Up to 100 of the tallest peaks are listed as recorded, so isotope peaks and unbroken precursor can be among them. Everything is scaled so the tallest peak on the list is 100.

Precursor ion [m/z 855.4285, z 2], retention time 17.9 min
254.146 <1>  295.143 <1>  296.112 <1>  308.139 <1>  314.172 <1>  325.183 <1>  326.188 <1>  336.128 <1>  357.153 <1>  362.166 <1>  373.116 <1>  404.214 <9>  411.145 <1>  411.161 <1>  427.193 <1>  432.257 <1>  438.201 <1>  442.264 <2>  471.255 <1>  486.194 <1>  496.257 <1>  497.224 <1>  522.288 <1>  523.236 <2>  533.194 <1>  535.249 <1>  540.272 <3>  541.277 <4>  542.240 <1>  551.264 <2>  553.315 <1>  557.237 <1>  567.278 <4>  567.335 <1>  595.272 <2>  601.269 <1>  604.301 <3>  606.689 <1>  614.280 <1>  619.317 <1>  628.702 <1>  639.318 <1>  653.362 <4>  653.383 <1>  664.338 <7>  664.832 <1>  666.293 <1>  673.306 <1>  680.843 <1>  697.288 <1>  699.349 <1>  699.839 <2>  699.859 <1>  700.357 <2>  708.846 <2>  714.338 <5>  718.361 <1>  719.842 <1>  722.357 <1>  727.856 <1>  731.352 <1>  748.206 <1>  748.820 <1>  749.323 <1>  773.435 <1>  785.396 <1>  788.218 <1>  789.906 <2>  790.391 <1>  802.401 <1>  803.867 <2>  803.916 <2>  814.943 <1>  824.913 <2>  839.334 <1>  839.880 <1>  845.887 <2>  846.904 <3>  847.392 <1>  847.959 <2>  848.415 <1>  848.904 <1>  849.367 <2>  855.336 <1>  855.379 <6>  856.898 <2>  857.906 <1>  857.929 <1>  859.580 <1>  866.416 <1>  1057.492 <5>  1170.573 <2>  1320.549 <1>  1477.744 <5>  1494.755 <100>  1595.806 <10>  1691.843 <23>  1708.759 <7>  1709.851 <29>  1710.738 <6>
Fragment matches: y4 (404.214) | y5 +Y (567.278) | y6 +F (714.338) | y9 +NQT (1057.492) | y10 +I (1170.573) | y12²⁺ +NL (699.349) | y13 +P (1494.755) | y14 +T (1595.806) | b4 (427.193) | b5 +L (540.272) | b6 +I (653.362) | y13-NH3 (1477.744) | y14-NH3²⁺ (789.906) | b3-H2O (295.143) | precursor-NH3²⁺ (846.904) | precursor (1709.851)
Top candidate: NTPNLINQTFYEAGK
Estimated confidence: 99%
Lower-ranked matches: none close
Modified residues: none | Molecular formula: C76H116N20O25 | Taxon: Saccharomyces cerevisiae | Residues whose order the peaks leave open: N7-T9, E12-K15

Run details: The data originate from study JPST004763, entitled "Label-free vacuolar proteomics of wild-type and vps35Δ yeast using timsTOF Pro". Sample: Saccharomyces cerevisiae. Proteins were digested with trypsin. The mass spectrometer used for acquisition was timsTOF Pro.